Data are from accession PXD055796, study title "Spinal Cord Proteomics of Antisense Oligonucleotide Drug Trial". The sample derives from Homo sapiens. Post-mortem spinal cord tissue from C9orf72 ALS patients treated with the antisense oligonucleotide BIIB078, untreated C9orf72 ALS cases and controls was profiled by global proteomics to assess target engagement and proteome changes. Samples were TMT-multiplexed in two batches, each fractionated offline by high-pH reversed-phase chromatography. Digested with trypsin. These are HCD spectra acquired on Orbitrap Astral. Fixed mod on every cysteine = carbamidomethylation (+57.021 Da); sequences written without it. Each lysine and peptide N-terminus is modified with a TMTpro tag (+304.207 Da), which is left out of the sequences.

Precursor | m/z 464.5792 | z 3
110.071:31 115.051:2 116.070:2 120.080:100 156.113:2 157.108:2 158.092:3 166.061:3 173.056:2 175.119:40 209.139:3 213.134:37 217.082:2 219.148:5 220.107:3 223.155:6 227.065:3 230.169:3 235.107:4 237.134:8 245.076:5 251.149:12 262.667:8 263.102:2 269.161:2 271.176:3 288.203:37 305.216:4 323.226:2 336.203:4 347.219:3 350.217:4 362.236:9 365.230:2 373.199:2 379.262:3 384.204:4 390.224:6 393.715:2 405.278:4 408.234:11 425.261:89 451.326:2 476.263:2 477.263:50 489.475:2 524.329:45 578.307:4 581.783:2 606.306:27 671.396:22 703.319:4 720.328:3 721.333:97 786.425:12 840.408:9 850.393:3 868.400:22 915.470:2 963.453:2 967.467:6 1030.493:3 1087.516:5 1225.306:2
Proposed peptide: GDEDFVHLR
Estimated probability: 99%
Modified residues: only the fixed ones
Calculated mass: 1390.7166 Da
Matched intensity: 92%
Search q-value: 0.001
Taxon: Homo sapiens
Observed mass: 1390.716 Da
Specificity: one end was not made by the enzyme
Order not shown by the fragments: none
Fragment assignments:
m/z 110.071: immonium H
m/z 120.080: immonium F
m/z 157.108: y1-18
m/z 158.092: y1-17
m/z 175.119: y1
m/z 209.139: int(VH-28)
m/z 213.134: y3^2
m/z 217.082: int(DE-28)
m/z 223.155: int(HL-28)
m/z 227.065: int(DE-18)
m/z 235.107: int(DF-28)
m/z 237.134: int(VH)
m/z 245.076: int(DE)
m/z 251.149: int(HL)
m/z 262.667: y4^2
m/z 263.102: int(DF)
m/z 271.176: y2-17
m/z 288.203: y2
m/z 305.216: cleaved tag
m/z 336.203: y5^2
m/z 350.217: int(VHL)
m/z 362.236: b1
m/z 384.204: int(FVH)
m/z 393.715: y6^2
m/z 408.234: y3-17
m/z 425.261: y3
m/z 477.263: b2
m/z 524.329: y4
m/z 578.307: a3
m/z 606.306: b3
m/z 671.396: y5
m/z 703.319: b4-18
m/z 721.333: b4
m/z 786.425: y6
m/z 840.408: a5
m/z 850.393: b5-18
m/z 868.400: b5
m/z 915.470: y7
m/z 967.467: b6
m/z 1030.493: y8